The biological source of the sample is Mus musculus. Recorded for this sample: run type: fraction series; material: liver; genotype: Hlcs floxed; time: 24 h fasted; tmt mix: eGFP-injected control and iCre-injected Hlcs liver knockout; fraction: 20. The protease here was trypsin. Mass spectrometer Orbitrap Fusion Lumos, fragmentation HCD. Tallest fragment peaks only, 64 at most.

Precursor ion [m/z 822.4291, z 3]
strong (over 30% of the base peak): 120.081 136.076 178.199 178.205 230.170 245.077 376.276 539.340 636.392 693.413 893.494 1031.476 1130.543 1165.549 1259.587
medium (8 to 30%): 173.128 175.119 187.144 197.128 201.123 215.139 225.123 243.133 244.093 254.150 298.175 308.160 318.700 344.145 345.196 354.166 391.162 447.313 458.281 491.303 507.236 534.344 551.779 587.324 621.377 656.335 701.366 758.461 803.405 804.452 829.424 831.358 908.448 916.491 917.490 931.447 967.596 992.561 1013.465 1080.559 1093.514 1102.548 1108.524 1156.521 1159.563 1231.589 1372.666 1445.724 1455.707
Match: LSVSGRDDNSVELTVAEGPYK(tmt)
Probability: 98%
Mods: a TMT 6/10/11-plex tag on K21; Monoisotopic mass: 2464.2648 Da; Matched intensity: 50%; Bonds covered: 11 of 20; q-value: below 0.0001; Organism: Mus musculus; Observed mass: 2464.265 Da; Residues whose order the peaks leave open: L1-S2, V3-S10, A16-E17
Identified fragments: 136.08: imm. Y | 173.13: a2 | 187.14: LT-CO internal | 197.13: LT-H2O internal | 201.12: b2 | 215.14: LT internal | 225.12: EL-H2O internal | 230.17: cleaved tag | 243.13: EL internal | 318.70: y3^2 | 376.28: y1 | 507.24: b10-H2O^2 | 539.34: y2 | 636.39: y3 | 693.41: y4 | 804.45: y5-H2O | 893.49: y6 | 992.56: y7 | 1013.47: b10-H2O | 1031.48: b10 | 1102.55: a11 | 1130.54: b11 | 1231.59: a12 | 1259.59: b12 | 1372.67: b13 | 1455.71: b14-H2O